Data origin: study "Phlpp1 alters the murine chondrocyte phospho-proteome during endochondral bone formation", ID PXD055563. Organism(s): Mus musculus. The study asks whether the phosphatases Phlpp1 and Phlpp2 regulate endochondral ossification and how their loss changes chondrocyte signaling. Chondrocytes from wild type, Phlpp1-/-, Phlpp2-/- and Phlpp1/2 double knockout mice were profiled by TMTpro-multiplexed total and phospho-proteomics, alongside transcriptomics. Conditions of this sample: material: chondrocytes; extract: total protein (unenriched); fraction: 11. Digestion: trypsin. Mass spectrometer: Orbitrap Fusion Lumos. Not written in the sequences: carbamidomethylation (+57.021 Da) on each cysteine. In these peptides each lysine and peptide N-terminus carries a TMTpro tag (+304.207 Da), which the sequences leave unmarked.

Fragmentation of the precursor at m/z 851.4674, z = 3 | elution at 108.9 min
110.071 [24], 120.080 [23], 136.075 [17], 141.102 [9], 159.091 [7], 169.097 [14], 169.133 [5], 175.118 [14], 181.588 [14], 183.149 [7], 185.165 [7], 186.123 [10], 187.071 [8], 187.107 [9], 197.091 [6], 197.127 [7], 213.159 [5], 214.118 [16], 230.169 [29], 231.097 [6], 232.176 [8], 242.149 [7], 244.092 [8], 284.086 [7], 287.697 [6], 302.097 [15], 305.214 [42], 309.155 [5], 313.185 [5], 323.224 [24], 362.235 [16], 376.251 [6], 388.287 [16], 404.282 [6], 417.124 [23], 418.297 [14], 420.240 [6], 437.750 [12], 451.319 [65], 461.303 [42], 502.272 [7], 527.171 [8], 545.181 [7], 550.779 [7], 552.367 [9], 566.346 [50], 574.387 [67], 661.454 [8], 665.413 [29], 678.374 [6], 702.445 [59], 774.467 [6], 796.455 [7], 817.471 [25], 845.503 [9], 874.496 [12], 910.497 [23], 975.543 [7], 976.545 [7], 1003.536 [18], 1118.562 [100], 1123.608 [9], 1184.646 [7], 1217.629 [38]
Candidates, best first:
#1 GVLQDGEDVLVNVNMVDK (prob. 99%)
Modifications: only the fixed ones
Molecular formula: C98[13C]14H188N24[15N]4O36S
Calculated mass: 2551.3813 Da
Mass error: -0.4 ppm
Backbone bonds with an ion: 15 of 17
Taxon: Mus musculus
Order not shown by the fragments: L10-V11, N12-V13
Assignments:
m/z 1118.56: b8
m/z 574.39: b3
m/z 451.32: y1
m/z 702.45: b4
m/z 566.35: y2
m/z 461.30: b2
m/z 305.21: tag ion
m/z 1217.63: b9
m/z 665.41: y3
m/z 817.47: b5
m/z 910.50: y5
m/z 417.12: internal DGED
m/z 1003.54: b7
m/z 214.12: internal VN
m/z 362.24: b1
m/z 302.10: internal DGE
m/z 874.50: b6
m/z 186.12: internal VN-28
m/z 1123.61: y7
m/z 244.09: internal QD
m/z 187.07: internal GE
m/z 284.09: internal DGE-18
m/z 976.55: a7+i
m/z 242.15: internal LQ
m/z 975.54: a7
m/z 185.17: internal VL-28
m/z 796.46: y4
m/z 213.16: internal VL
m/z 313.19: internal VNV